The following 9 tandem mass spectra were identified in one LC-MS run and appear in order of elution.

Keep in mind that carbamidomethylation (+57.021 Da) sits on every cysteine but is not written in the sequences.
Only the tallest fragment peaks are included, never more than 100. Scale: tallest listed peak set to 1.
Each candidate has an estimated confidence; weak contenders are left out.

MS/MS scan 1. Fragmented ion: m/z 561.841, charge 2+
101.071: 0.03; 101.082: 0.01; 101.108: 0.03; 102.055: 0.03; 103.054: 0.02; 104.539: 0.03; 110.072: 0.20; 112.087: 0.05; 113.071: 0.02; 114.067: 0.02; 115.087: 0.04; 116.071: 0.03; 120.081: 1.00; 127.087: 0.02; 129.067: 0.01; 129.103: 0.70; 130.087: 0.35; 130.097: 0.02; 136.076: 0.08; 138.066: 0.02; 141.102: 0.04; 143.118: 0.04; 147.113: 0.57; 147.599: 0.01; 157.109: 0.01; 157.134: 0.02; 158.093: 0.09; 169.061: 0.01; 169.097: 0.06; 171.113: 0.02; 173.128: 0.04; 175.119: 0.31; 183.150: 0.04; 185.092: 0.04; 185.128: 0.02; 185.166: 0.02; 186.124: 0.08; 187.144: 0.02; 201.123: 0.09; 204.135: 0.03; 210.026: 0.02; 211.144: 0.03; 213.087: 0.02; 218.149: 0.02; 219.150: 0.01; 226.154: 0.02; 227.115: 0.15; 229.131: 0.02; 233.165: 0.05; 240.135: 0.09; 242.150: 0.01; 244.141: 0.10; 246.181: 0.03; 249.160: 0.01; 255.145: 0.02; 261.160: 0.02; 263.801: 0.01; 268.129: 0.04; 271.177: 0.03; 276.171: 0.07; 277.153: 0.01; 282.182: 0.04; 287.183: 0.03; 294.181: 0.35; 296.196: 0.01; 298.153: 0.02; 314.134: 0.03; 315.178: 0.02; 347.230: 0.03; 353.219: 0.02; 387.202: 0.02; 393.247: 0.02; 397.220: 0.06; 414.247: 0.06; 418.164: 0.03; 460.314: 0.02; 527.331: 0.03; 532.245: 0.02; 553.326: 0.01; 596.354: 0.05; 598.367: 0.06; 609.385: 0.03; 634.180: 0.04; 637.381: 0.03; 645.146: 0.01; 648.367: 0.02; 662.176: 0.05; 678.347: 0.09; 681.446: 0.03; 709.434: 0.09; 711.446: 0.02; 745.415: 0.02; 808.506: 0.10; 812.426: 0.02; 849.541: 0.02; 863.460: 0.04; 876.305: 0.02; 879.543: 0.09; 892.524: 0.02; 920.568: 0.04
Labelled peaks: 175.119 [y(1)]; 227.115 [b(2)-NH3]; 808.506 [y(8)]; 244.141 [b(2)]; 158.093 [y(1)-NH3]; 709.434 [b(7)]; 879.543 [y(9)]; 598.367 [y(6)]; 397.220 [y(4)-NH3]; 414.247 [y(4)]; 112.087 [imm(R-NH3)]; 596.354 [b(6)]; 527.331 [y(5)]; 681.446 [a(7)]; 287.183 [a(3)]; 315.178 [b(3)]; 711.446 [y(7)]; 298.153 [b(3)-NH3]; 229.131 [y(2)-NH3]; 157.109 [y(1)-H2O]; 553.326 [parent-NH3^2]
Suggested sequence: SRAPLALPAAR
Confidence in the match: near certain, 99%

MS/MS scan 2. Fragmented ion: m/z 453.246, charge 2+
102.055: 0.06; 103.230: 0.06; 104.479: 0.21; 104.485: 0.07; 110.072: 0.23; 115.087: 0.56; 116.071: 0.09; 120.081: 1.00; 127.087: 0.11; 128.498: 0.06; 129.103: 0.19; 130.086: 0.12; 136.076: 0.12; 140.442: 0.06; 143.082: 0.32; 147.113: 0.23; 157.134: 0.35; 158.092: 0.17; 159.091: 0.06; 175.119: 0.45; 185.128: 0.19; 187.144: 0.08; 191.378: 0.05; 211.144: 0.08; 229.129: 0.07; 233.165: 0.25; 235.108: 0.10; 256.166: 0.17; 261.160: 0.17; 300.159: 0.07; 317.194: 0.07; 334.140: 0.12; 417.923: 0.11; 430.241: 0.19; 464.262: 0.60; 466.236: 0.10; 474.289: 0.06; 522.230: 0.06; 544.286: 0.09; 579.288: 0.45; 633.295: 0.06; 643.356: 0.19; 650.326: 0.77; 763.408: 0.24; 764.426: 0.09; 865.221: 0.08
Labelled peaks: 120.081 [imm(F)]; 650.326 [y(6)]; 464.262 [y(4)]; 115.087 [a(2)]; 175.119 [y(1)]; 579.288 [y(5)]; 157.134 [AL-CO internal]; 143.082 [b(2)]; 763.408 [y(7)]; 185.128 [AL internal]; 256.166 [b(3)]; 158.092 [y(1)-NH3]; 334.140 [ADF internal]; 317.194 [y(3)]; 229.129 [y(2)-NH3]; 633.295 [y(6)-NH3]
Suggested sequence: AALADFAAR
Confidence in the match: near certain, 99%

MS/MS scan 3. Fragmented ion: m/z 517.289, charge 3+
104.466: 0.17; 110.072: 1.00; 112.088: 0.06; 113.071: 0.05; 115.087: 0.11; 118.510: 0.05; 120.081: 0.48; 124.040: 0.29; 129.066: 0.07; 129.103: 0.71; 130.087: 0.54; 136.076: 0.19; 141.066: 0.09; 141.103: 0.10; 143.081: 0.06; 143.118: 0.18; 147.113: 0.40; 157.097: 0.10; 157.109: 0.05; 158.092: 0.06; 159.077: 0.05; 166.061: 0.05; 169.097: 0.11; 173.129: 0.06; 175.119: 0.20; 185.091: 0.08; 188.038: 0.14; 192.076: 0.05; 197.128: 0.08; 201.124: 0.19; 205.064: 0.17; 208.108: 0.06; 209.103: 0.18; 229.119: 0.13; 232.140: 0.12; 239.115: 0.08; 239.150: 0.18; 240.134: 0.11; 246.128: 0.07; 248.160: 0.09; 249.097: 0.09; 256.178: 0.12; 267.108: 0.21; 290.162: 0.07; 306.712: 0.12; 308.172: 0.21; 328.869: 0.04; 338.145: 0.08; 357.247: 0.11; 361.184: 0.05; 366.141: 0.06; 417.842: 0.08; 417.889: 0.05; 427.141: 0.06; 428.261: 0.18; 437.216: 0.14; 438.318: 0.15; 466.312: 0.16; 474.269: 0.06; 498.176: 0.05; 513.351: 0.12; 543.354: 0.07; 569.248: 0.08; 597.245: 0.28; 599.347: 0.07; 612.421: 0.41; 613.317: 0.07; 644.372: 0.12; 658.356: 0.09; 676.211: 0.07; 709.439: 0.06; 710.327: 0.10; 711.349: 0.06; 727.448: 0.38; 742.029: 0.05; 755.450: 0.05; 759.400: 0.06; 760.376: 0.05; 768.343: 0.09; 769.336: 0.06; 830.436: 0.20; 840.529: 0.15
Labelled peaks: 110.072 [imm(H)]; 129.103 [y(1)-H2O]; 130.087 [y(1)-NH3]; 612.421 [y(5)]; 147.113 [y(1)]; 727.448 [y(6)]; 597.245 [b(5)]; 308.172 [b(3)]; 143.118 [a(2)]; 466.312 [VRPL internal]; 840.529 [y(7)]; 437.216 [b(4)]; 513.351 [y(4)]; 306.712 [y(5)^2]; 357.247 [y(3)]; 710.327 [b(6)]; 569.248 [a(5)]; 338.145 [AHE internal]; 290.162 [b(3)-H2O]; 112.088 [imm(R-NH3)]; 427.141 [HEC internal]; 709.439 [y(6)-H2O]; 498.176 [AHEC internal]
Suggested sequence: VAHECILDVRPLK
Confidence in the match: near certain, 99%

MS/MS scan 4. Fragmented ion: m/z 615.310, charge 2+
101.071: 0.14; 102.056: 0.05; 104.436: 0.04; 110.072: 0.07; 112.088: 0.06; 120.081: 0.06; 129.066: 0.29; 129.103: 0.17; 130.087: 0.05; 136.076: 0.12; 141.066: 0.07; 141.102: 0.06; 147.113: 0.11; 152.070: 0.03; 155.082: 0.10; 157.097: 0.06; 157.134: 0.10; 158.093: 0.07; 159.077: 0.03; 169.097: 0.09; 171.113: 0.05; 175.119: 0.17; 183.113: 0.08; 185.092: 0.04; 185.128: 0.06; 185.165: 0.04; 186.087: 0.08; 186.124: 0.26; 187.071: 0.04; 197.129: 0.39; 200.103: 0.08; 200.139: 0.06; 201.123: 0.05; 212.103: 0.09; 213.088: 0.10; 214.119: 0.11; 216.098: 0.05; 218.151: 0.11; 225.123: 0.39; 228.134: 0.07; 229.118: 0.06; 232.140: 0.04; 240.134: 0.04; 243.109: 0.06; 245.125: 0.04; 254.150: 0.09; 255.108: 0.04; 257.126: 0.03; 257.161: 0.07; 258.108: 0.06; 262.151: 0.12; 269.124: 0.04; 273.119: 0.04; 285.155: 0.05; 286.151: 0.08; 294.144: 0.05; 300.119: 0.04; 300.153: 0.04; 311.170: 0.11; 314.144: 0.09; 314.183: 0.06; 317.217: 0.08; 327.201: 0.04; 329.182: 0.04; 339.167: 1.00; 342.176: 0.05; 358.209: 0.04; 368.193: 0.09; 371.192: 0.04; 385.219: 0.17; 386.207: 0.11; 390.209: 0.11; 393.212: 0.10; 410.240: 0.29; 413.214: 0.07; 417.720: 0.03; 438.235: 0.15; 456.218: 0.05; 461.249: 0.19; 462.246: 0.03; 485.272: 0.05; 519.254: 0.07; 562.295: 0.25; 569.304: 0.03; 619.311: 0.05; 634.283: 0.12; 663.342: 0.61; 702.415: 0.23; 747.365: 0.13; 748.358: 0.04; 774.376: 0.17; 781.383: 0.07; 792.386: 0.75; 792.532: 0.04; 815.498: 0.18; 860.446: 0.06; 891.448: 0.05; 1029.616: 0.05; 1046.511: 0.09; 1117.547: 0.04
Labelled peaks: 339.167 [b(3)]; 792.386 [y(7)]; 663.342 [y(6)]; 197.129 [a(2)]; 225.123 [b(2)]; 410.240 [a(4)]; 186.124 [NV-CO internal]; 562.295 [y(5)]; 461.249 [y(4)]; 774.376 [y(7)-H2O]; 175.119 [y(1)]; 438.235 [b(4)]; 101.071 [imm(Q)]; 262.151 [y(2)]; 214.119 [NV internal]; 390.209 [y(3)]; 311.170 [a(3)]; 158.093 [y(1)-NH3]; 228.134 [LN internal]; 112.088 [imm(R-NH3)]; 229.118 [VE internal]; 200.139 [LN-CO internal]; 216.098 [QS internal]; 201.123 [VE-CO internal]; 891.448 [y(8)]; 102.056 [imm(E)]; 245.125 [y(2)-NH3]; 327.201 [LNV internal]
Suggested sequence: [Gln->pyro-Glu]-QLNVETTAQSR
Confidence in the match: near certain, 99%
Likely interfering peptide: AGAGGVIGTNLVAK, charge 2, m/z 614.36; its peaks: 129.066 [b(2)]; 147.113 [y(1)]; 200.103 [b(3)]; 218.151 [y(2)]; 257.126 [b(4)]; 314.144 [b(5)]; 317.217 [y(3)]; 413.214 [b(6)]; 702.415 [y(7)]; 815.498 [y(8)]

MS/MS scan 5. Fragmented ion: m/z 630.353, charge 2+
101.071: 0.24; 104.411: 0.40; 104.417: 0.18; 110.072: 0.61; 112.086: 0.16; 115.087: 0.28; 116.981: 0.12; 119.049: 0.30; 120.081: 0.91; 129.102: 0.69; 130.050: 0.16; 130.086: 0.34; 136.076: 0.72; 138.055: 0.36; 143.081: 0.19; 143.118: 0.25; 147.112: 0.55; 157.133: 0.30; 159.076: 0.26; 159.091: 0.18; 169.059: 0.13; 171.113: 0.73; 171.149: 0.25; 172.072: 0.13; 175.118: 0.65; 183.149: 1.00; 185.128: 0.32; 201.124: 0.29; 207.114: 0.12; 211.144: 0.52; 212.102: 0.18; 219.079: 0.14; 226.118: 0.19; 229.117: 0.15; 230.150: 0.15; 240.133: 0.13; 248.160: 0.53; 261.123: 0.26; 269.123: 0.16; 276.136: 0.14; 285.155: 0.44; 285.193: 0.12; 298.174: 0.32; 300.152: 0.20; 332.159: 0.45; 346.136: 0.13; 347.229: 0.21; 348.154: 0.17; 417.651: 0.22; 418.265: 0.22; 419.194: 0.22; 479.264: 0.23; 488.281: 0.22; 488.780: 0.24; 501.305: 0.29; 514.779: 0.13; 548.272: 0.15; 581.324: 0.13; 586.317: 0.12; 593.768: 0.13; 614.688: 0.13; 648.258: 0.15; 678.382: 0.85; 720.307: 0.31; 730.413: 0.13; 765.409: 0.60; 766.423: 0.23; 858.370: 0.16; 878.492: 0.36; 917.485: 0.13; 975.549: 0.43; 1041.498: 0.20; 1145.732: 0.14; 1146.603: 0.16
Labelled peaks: 678.382 [y(6)]; 171.113 [b(2)]; 136.076 [imm(Y)]; 129.102 [y(1)-H2O]; 765.409 [y(7)]; 147.112 [y(1)]; 248.160 [y(2)]; 332.159 [PYA internal]; 285.155 [b(3)]; 975.549 [y(9)]; 878.492 [y(8)]; 130.086 [y(1)-NH3]; 298.174 [PLS internal]; 143.118 [a(2)]; 488.780 [y(9)^2 M+1]; 479.264 [y(9)-H2O^2]; 418.265 [y(4)]; 419.194 [SPYA internal]; 488.281 [y(9)^2]; 347.229 [y(3)]; 348.154 [SPY internal]; 269.123 [GNP internal]; 1146.603 [y(11)]; 230.150 [y(2)-H2O]; 581.324 [y(5)]
Suggested sequence: IGNPLSPYAVTK
Confidence in the match: near certain, 99%

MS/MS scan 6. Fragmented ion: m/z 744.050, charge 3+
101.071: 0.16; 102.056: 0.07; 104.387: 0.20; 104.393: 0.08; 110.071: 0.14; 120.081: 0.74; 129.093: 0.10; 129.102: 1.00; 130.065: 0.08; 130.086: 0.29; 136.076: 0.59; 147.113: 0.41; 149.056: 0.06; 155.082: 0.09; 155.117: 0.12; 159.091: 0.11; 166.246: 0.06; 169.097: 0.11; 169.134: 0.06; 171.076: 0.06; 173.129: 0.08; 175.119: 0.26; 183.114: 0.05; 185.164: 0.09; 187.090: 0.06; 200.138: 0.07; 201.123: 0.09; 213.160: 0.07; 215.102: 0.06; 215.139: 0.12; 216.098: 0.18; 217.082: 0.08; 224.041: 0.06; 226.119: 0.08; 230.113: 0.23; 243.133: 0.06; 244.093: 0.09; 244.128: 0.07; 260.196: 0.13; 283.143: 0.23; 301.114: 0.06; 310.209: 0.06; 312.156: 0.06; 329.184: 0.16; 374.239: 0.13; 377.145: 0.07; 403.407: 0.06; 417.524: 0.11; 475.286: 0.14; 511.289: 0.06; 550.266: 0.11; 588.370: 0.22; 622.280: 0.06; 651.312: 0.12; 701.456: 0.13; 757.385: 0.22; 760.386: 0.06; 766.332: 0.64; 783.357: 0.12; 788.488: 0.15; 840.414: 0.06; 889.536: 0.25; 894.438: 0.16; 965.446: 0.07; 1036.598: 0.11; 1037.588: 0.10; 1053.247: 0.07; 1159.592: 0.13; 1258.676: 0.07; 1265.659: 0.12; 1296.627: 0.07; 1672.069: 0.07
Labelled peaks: 129.102 [y(1)-H2O]; 120.081 [imm(F)]; 766.332 [b(6)]; 136.076 [imm(Y)]; 147.113 [y(1)]; 130.086 [y(1)-NH3]; 889.536 [y(8)]; 588.370 [y(5)]; 216.098 [TN internal]; 329.184 [LTN internal]; 894.438 [b(7)]; 788.488 [y(7)]; 475.286 [y(4)]; 374.239 [y(3)]; 260.196 [y(2)]; 701.456 [y(6)]; 651.312 [b(5)]; 215.139 [LT internal]; 1265.659 [y(11)]; 1036.598 [y(9)]; 550.266 [b(4)]; 201.123 [SI internal]; 173.129 [SI-CO internal]; 217.082 [TD internal]; 200.138 [KA internal]; 102.056 [imm(E)]; 377.145 [NDF internal]; 244.128 [DK internal]; 301.114 [AND internal]; 183.114 [SI-H2O internal]
Suggested sequence: REYTTDKANDFTSILTNIK
Confidence in the match: near certain, 99%

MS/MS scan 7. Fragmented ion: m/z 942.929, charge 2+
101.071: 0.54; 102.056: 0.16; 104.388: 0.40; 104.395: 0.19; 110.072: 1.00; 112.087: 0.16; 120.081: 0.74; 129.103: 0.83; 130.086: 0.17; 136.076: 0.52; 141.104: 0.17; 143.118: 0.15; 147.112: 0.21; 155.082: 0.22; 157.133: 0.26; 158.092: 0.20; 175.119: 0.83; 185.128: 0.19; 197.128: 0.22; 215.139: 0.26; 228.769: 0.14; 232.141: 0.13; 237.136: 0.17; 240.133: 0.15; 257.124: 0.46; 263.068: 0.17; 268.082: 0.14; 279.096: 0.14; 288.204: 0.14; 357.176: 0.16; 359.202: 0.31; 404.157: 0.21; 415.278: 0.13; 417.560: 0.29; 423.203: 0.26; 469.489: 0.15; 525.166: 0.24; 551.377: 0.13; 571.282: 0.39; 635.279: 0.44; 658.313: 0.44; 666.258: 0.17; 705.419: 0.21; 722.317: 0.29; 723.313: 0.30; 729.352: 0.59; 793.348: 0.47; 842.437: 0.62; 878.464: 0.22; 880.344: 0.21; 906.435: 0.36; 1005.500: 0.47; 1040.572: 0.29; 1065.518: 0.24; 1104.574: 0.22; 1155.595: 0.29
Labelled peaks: 175.119 [y(1)]; 120.081 [imm(F)]; 842.437 [y(8)-CH4SO]; 729.352 [y(7)-CH4SO]; 101.071 [a(2)]; 793.348 [y(7)]; 1005.500 [y(9)]; 257.124 [b(3)]; 635.279 [y(5)]; 658.313 [y(6)-CH4SO]; 571.282 [y(5)-CH4SO]; 906.435 [y(8)]; 359.202 [y(3)-CH4SO]; 1040.572 [y(10)-CH4SO]; 722.317 [y(6)]; 1155.595 [y(11)-CH4SO]; 423.203 [y(3)]; 525.166 [M[Oxidation]DFD internal]; 1104.574 [y(10)]; 404.157 [b(4)]; 880.344 [b(8)]; 158.092 [y(1)-NH3]; 666.258 [b(6)]; 112.087 [imm(R-NH3)]
Suggested sequence: AGQM[Oxidation]DFDVVIASPDTM[Oxidation]R
Confidence in the match: near certain, 99%

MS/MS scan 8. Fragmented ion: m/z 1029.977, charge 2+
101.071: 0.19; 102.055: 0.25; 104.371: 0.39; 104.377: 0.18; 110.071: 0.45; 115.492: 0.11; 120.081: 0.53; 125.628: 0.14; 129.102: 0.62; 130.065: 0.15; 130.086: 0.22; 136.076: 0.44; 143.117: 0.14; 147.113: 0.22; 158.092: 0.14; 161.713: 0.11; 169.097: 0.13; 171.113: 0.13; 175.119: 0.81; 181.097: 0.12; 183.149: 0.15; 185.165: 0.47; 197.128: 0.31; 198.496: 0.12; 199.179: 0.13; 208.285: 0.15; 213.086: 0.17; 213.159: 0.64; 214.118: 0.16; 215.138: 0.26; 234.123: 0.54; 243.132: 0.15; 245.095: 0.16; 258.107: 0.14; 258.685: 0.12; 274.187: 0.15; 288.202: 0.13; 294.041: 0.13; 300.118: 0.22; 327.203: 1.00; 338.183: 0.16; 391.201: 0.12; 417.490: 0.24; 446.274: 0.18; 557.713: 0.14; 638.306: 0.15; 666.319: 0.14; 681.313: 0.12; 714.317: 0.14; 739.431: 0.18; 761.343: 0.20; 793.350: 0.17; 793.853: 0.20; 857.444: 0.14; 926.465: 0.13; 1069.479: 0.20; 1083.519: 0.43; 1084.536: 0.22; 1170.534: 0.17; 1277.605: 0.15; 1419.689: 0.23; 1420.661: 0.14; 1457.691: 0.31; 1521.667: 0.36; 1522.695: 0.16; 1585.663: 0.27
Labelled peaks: 327.203 [b(3)]; 175.119 [y(1)]; 213.159 [b(2)]; 120.081 [imm(F)]; 185.165 [a(2)]; 136.076 [imm(Y)]; 1585.663 [y(14)]; 793.853 [y(14)^2 M+1]; 1069.479 [y(9)]; 761.343 [y(14)-CH4SO^2]; 101.071 [imm(Q)]; 793.350 [y(14)^2]; 1170.534 [y(10)]; 338.183 [y(2)]; 1277.605 [y(12)-CH4SO]; 638.306 [y(5)]; 158.092 [y(1)-NH3]; 926.465 [b(9)-CH4SO]
Suggested sequence: IVNFPM[Oxidation]GNTGVQM[Oxidation]GGWYR
Confidence in the match: very likely, 90%

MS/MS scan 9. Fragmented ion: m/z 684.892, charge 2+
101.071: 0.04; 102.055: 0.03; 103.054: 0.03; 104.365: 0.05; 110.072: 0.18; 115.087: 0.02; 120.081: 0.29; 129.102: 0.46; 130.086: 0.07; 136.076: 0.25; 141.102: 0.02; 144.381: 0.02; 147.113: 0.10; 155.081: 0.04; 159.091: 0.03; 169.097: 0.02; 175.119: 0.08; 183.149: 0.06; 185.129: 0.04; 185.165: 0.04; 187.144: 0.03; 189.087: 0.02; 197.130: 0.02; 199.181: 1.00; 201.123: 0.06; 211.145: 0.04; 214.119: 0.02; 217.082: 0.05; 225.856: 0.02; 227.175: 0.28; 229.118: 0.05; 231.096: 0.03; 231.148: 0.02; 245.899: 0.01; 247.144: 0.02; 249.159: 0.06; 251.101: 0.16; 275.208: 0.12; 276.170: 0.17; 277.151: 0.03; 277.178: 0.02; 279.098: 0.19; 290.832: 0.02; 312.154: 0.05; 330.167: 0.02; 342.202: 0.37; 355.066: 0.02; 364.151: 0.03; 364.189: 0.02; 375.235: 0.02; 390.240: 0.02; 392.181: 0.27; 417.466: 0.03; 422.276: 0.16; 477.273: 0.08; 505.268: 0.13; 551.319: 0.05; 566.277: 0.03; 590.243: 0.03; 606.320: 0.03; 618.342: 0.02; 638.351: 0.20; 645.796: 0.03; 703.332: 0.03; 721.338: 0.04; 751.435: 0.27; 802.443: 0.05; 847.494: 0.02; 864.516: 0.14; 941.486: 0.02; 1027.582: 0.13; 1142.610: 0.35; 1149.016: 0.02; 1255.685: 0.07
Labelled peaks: 199.181 [a(2)]; 129.102 [y(1)-H2O]; 342.202 [b(3)]; 1142.610 [y(9)]; 120.081 [imm(F)]; 227.175 [b(2)]; 751.435 [y(6)]; 392.181 [IDY internal]; 136.076 [imm(Y)]; 638.351 [y(5)]; 279.098 [DY internal]; 276.170 [FK internal]; 422.276 [y(3)]; 251.101 [DY-CO internal]; 864.516 [y(7)]; 1027.582 [y(8)]; 505.268 [b(4)]; 275.208 [y(2)]; 147.113 [y(1)]; 477.273 [a(4)]; 130.086 [y(1)-NH3]; 1255.685 [y(10)]; 201.123 [IS internal]; 312.154 [ISE-H2O internal]; 217.082 [SE internal]; 229.118 [ID internal]; 551.319 [y(4)]; 102.055 [imm(E)]; 364.151 [SEF internal]; 847.494 [y(7)-NH3]; 390.240 [YII internal]; 189.087 [SE-CO internal]; 330.167 [ISE internal]
Suggested sequence: IIDYIISEFKK
Confidence in the match: near certain, 99%

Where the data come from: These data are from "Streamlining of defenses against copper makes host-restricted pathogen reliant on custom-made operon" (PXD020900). The sample was sourced from Bordetella bronchiseptica. The study examines how Bordetella species cope with copper excess. Bacteria grown in Stainer-Scholte medium with or without 2 mM CuSO4 were analysed by shotgun proteomics of soluble and insoluble fractions to find copper-induced proteins. Experimental condition: material: cells; medium: Stainer-Scholte medium. The protease used was trypsin. The instrument in this experiment was Q Exactive.